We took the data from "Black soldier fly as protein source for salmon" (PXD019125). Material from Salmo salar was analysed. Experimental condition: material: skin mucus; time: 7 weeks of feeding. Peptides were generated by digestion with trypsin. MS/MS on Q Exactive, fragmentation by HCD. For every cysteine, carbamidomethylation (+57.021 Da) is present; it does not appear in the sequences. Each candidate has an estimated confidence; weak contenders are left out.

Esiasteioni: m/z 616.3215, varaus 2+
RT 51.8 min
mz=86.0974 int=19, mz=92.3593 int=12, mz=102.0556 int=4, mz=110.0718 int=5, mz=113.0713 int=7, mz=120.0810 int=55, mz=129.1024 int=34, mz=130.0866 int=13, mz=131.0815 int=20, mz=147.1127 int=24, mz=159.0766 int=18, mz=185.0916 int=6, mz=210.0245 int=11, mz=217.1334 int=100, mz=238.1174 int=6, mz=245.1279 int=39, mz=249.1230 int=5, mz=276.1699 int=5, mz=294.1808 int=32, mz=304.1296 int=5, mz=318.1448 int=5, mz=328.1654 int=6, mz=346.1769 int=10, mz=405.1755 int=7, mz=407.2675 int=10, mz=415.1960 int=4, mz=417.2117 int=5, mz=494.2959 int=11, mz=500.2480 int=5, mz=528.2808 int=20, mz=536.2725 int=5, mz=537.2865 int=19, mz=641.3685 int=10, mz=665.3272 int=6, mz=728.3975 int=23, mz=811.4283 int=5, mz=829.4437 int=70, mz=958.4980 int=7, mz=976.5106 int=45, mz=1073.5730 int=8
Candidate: ASPFTSFSLFK
Match confidence: 99%
Elemental formula: C60H86N12O16
Error: -0.0 ppm
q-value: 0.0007
Protein's organism: Salmo salar
Observed mass: 1230.628 Da
Order not fixed by the main ion series: A1-S2
Assigned peaks:
mz=86.0974 int=19 immonium L/I, mz=92.3593 int=12 n/a, mz=102.0556 int=4 n/a, mz=110.0718 int=5 n/a, mz=113.0713 int=7 n/a, mz=120.0810 int=55 immonium F, mz=129.1024 int=34 y1-H2O, mz=130.0866 int=13 y1-NH3, mz=131.0815 int=20 a2, mz=147.1127 int=24 y1, mz=159.0766 int=18 b2, mz=185.0916 int=6 internal SP, mz=210.0245 int=11 n/a, mz=217.1334 int=100 internal PF-CO, mz=238.1174 int=6 b3-H2O, mz=245.1279 int=39 internal PF, mz=249.1230 int=5 internal FT, mz=276.1699 int=5 y2-H2O, mz=294.1808 int=32 y2, mz=304.1296 int=5 n/a, mz=318.1448 int=5 n/a, mz=328.1654 int=6 internal PFT-H2O, mz=346.1769 int=10 internal PFT, mz=405.1755 int=7 n/a, mz=407.2675 int=10 y3, mz=415.1960 int=4 n/a, mz=417.2117 int=5 n/a, mz=494.2959 int=11 y4, mz=500.2480 int=5 n/a, mz=528.2808 int=20 y9-H2O^2, mz=536.2725 int=5 n/a, mz=537.2865 int=19 y9^2, mz=641.3685 int=10 y5, mz=665.3272 int=6 n/a, mz=728.3975 int=23 y6, mz=811.4283 int=5 y7-H2O, mz=829.4437 int=70 y7, mz=958.4980 int=7 y8-H2O, mz=976.5106 int=45 y8, mz=1073.5730 int=8 y9